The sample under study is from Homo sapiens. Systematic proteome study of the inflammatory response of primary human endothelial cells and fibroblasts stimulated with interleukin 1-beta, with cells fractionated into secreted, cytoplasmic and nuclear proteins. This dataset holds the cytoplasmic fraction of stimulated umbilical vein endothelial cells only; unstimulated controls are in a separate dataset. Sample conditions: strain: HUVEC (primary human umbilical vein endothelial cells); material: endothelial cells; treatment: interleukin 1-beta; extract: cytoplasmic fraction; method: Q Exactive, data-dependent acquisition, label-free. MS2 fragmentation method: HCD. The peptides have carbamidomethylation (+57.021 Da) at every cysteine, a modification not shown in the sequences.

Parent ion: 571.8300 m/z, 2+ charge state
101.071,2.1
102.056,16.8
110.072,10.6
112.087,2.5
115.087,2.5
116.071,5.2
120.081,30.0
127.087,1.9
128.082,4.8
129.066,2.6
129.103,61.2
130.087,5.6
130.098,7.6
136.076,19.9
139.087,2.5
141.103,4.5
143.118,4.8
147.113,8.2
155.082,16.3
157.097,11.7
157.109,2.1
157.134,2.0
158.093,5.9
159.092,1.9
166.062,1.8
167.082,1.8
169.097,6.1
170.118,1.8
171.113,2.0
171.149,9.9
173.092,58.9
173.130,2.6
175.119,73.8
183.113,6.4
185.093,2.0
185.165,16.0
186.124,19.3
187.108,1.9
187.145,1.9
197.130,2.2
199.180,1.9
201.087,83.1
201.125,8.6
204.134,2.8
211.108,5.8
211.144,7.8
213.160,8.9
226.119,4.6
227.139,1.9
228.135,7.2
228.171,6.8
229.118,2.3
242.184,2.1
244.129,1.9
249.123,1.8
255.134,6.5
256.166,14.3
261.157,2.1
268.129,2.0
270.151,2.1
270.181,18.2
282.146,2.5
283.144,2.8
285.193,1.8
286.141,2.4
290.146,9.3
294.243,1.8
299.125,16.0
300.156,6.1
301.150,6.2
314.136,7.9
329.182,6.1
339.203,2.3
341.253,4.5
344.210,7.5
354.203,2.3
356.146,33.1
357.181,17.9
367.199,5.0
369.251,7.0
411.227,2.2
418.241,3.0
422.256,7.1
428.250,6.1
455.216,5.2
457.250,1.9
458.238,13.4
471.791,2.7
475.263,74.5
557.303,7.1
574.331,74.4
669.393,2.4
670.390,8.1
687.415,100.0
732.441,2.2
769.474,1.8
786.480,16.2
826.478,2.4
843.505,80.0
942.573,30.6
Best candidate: AEVGVLVGKDR, almost certain
Chemical formula: C49H87N15O16; Monoisotopic mass: 1141.6455 Da; Explained intensity: 74%; Backbone bonds with an ion: 9 of 10; Protein: Profilin-1 (PFN1, P07737); Residues: 46-56; Neutral mass: 1141.645 Da
Marked peaks: y1 +R at 175.12 | y2 +D at 290.15 | y3 +K at 418.24 | y4 +G at 475.26 | y5 +V at 574.33 | y6 +L at 687.42 | y6(2+) at 344.21 | y7 +V at 786.48 | y8 +G at 843.51 | y8(2+) at 422.26 | y9 +V at 942.57 | y9(2+) at 471.79 | b2 +AE at 201.09 | b3 +V at 300.16 | b4 +G at 357.18 | y1-H2O at 157.11 | y1-NH3 at 158.09 | y4-H2O at 457.25 | y4-NH3 at 458.24 | y5-NH3 at 557.30 | y6-NH3 at 670.39 | y8-NH3 at 826.48 | b3-H2O at 282.15 | a2 at 173.09 | a4 at 329.18 | int VG-CO at 129.10 | int VG at 157.10 | int VL-CO at 185.17 | int GK at 186.12 | int EV-CO at 201.13 | int EV-H2O at 211.11 | int VL at 213.16 | int EV at 229.12 | int KD at 244.13 | int VGV at 256.17 | int EVG-H2O at 268.13 | int GVL at 270.18 | int VGK at 285.19 | int EVG at 286.14 | int GKD at 301.15 | int VGVL at 369.25 | Imm-E at 102.06 | Imm-R-NH3 at 112.09